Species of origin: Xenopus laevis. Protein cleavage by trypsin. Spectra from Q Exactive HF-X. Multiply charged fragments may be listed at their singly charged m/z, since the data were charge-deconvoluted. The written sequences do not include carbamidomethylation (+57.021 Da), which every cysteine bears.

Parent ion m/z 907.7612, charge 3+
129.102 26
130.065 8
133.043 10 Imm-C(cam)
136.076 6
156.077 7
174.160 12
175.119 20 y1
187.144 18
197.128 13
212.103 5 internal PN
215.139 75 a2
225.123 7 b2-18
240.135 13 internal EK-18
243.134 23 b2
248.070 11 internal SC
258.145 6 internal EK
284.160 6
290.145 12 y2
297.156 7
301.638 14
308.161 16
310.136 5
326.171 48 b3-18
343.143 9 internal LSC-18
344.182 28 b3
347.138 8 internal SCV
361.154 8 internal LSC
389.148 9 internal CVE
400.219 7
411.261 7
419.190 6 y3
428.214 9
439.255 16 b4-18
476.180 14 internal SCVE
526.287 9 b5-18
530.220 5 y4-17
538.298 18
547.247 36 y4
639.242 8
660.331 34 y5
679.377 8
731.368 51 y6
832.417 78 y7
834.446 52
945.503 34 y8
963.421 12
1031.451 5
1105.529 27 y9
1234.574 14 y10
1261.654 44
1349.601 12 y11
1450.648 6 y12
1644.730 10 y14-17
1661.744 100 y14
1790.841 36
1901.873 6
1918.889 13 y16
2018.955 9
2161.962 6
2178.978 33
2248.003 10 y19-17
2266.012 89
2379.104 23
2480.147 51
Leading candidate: EITLSCVEKPNTDECLTAIQEDR, 99%
Formula: C111H185N31O44S2
Theoretical neutral mass: 2720.2633 Da
Precursor mass error: -0.6 ppm
Intensity explained: 58%
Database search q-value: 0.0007
Precursor neutral mass: 2720.262 Da
Order not shown by the fragments: E1-I2, L4-V7, E8-K9, P10-N11